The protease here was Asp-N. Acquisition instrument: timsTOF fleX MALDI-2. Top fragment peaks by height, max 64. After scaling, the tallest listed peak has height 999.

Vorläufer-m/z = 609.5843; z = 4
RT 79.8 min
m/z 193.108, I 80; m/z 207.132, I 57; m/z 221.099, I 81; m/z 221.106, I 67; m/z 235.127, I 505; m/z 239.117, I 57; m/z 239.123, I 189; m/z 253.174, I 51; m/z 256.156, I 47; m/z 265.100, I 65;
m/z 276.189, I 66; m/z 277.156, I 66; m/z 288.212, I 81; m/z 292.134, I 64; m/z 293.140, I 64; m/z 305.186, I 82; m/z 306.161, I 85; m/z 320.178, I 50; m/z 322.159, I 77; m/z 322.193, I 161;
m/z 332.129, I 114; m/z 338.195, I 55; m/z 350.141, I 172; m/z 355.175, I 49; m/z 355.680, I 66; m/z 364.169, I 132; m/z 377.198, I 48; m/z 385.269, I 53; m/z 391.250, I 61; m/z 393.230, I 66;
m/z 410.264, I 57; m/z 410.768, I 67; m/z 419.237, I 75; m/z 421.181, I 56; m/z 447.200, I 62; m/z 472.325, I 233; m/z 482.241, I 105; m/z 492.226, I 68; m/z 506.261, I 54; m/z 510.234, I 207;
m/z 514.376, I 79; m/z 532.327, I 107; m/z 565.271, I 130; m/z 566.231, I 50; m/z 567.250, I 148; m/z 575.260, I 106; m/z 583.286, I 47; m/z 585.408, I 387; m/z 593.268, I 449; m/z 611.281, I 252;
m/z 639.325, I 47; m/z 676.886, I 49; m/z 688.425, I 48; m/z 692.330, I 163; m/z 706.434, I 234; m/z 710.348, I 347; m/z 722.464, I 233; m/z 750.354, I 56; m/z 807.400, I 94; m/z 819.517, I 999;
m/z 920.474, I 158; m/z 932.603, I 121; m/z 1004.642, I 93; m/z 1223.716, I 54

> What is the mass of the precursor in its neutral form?
2434.308 Da, found by subtracting 1.00728 from the m/z and multiplying the difference by 4.

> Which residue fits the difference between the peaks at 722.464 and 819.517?
The spacing comes out at 97.053. That corresponds to proline (P), residue mass 97.053.

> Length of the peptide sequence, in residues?
A total of 22 residues.

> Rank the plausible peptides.
DGVTHTVPIYEGYALPHAILRL
Match probability: 99%

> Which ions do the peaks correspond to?
internal IY 277.156, b7^2 355.680, y7^2 410.264, internal ALPH 419.237, b5-18 492.226, b5 510.234, y4 514.376, internal PHAIL 532.327, a6 583.286, y5 585.408, b6-18 593.268, b6 611.281, y12^2 676.886, internal PHAILR 688.425, b7-18 692.330, b7 710.348, y6 722.464, b8 807.400, y7 819.517, b9 920.474, y8 932.603, y11 1223.716

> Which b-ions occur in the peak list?
b5, b6, b7, b8 and b9.

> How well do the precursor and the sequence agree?
Referenced to the computed m/z of 609.5825, the error is +3.0 ppm.

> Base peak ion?
Ion y7 is the peak at m/z 819.517: the last 7 residues (PHAILRL), charge 1+.